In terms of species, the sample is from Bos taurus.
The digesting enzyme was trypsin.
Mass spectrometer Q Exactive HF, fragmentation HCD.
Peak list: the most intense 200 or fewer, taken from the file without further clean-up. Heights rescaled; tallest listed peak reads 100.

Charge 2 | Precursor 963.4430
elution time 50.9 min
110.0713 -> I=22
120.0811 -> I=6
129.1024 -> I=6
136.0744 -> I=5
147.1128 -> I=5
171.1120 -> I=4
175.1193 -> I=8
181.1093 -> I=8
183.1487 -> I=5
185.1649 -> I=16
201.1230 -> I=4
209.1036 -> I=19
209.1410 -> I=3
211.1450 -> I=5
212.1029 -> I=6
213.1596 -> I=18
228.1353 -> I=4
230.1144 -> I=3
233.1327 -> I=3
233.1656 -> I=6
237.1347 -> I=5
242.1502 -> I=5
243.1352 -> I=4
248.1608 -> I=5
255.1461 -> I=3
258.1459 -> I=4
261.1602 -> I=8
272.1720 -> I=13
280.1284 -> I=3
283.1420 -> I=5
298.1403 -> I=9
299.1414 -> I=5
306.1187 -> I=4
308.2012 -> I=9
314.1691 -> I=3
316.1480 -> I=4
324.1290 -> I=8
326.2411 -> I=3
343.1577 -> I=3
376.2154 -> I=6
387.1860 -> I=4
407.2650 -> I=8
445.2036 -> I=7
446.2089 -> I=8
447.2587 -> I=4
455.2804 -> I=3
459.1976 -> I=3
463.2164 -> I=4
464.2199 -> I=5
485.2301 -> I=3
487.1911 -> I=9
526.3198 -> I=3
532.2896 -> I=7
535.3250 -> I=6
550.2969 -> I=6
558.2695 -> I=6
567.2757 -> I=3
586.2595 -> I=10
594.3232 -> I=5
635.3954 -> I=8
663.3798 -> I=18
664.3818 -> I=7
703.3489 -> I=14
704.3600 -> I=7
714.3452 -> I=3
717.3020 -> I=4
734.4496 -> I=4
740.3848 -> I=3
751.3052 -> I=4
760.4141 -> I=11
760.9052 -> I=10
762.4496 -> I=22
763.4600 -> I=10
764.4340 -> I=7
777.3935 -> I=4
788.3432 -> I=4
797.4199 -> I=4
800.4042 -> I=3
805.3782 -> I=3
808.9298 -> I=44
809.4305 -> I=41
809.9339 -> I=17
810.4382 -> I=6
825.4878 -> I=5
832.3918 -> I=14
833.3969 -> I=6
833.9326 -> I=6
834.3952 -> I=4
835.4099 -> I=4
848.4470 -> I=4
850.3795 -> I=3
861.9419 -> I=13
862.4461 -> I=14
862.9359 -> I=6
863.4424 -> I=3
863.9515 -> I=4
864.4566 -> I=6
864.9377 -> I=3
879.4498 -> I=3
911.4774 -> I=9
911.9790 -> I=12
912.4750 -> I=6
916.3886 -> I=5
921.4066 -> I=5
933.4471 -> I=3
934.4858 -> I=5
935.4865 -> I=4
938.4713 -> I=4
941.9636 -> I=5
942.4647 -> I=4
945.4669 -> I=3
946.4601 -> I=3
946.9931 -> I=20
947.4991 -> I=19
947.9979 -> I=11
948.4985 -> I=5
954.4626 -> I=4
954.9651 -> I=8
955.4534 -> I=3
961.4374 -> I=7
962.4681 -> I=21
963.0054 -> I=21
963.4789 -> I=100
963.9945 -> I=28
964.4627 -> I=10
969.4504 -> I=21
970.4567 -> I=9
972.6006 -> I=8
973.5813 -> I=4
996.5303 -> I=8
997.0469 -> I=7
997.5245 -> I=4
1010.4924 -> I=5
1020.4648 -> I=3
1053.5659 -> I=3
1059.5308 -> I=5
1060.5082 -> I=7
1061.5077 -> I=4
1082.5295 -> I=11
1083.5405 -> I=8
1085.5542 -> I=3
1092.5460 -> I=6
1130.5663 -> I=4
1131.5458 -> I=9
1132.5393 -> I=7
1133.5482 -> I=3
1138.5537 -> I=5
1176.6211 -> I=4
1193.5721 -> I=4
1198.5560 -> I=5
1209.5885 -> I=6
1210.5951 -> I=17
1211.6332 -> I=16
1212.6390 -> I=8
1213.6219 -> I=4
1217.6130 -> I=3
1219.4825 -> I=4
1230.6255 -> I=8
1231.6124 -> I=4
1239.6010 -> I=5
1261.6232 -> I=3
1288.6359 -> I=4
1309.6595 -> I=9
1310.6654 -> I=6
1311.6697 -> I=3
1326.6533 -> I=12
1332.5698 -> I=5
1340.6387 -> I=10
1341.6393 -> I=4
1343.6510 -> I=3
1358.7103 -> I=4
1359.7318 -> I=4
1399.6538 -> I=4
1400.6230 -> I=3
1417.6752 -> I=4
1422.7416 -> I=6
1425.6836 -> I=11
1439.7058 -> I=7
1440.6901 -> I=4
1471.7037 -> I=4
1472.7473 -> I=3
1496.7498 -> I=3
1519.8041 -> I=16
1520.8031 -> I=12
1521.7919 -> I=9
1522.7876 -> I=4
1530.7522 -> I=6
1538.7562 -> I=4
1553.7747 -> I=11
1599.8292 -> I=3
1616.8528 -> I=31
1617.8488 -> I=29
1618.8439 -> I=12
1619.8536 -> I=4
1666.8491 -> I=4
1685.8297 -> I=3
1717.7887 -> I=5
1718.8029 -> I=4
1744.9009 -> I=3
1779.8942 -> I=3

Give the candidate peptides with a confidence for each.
{"HADYVMAQMDGLFAGATK": 0.99}

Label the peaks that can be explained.
H immonium at 110.0713 | F immonium at 120.0811 | y1-H2O at 129.1024 | Y immonium at 136.0744 | y1 at 147.1128 | a2 at 181.1093 | b2 at 209.1036 | y2 at 248.1608 | b3-H2O at 306.1187 | b3 at 324.1290 | y4 at 376.2154 | y5 at 447.2587 | a4 at 459.1976 | b4 at 487.1911 | a5 at 558.2695 | b5 at 586.2595 | y6 at 594.3232 | b6 at 717.3020 | y8 at 764.4340 | b7 at 788.3432 | y16-H2O++ at 850.3795 | y9 at 879.4498 | b8 at 916.3886 | y10 at 1010.4924 | y11 at 1138.5537 | y12 at 1209.5885 | b11 at 1219.4825 | b12 at 1332.5698 | y13 at 1340.6387 | y13 isotope at 1341.6393 | y14 at 1439.7058 | y16 at 1717.7887 | y16 isotope at 1718.8029
Likely interfering peptide: NPAILEASAGAIQNLC(+57.02)AGR, 2+, precursor 963.49. Ions: y1 at 175.1193 | b2 at 212.1029 | b3 at 283.1420 | y10 at 1059.5308 | y11 at 1130.5663 | y13 at 1288.6359 | y14 at 1417.6752